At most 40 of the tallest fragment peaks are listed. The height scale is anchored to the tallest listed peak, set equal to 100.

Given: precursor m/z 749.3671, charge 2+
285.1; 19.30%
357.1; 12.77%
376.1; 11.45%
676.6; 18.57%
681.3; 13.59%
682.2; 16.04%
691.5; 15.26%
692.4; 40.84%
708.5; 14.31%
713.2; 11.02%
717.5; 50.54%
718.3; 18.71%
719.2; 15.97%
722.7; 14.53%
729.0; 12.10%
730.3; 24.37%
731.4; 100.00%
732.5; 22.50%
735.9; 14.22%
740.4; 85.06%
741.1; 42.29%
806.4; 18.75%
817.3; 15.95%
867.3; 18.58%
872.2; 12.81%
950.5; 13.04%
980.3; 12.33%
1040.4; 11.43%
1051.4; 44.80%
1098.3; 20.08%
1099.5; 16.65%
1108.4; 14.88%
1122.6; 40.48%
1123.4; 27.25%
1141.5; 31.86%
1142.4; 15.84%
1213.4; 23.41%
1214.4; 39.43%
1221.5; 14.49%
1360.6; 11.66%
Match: M[Oxidation]EVATEEPHTPIK
How sure: confident, 99%
Modified residues: oxidation on M1
Precursor error: +1.0 ppm
Explained intensity: 35%
Taxon: Ceratopteris richardii
Stretches of unproven order: M1-V3, P8-H9, P11-K13
Fragment matches:
y3	357.1
y6	692.4
y8	950.5
y9	1051.4
y10	1122.6
b3	376.1
b7	806.4
b9	1040.4
b10	1141.5
y11 or b11-NH3	1221.5
parent-H2O 2+	740.4
b10 13C	1142.4

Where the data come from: Sample source (organism): Ceratopteris richardii. Conditions of this sample: run type: fraction series; material: frond extract; extract: native extract, size exclusion chromatography. Proteins were subjected to digestion with trypsin. The spectra were recorded on Orbitrap Fusion. Fragments were measured at unit resolution, so match them within 0.5 m/z.